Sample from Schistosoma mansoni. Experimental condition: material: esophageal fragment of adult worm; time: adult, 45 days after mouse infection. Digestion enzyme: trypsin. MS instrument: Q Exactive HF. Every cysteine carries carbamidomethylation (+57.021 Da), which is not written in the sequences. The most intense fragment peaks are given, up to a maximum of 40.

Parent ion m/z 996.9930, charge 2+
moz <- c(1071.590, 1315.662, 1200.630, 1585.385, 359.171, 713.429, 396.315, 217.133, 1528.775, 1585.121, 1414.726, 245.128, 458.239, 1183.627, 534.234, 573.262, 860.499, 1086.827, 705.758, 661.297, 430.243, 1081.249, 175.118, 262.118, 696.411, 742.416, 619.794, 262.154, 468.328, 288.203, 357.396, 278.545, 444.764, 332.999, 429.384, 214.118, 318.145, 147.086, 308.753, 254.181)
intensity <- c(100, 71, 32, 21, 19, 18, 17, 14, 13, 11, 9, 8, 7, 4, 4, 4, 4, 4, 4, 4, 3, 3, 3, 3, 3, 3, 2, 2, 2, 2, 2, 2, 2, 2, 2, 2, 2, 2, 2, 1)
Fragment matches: 175.118 = y1; 288.203 = y2; 713.429 = y6; 860.499 = y7; 1071.590 = y9; 1200.630 = y10; 1315.662 = y11; 1414.726 = y12; 1528.775 = y13; 318.145 = b3; 696.411 = y6-NH3; 661.297 = b6-NH3; 214.118 = internal NV; 217.133 = internal PF-CO; 245.128 = internal PF; 262.118 = internal FN; 359.171 = internal PFN; 458.239 = internal PFNV; 573.262 = internal PFNVD
Best match: GYPFNVDEPNFPLTNLR (confidence 0.99)
Formula: C92H133N23O27
Intensity explained: 77%
Measured neutral mass: 1991.971 Da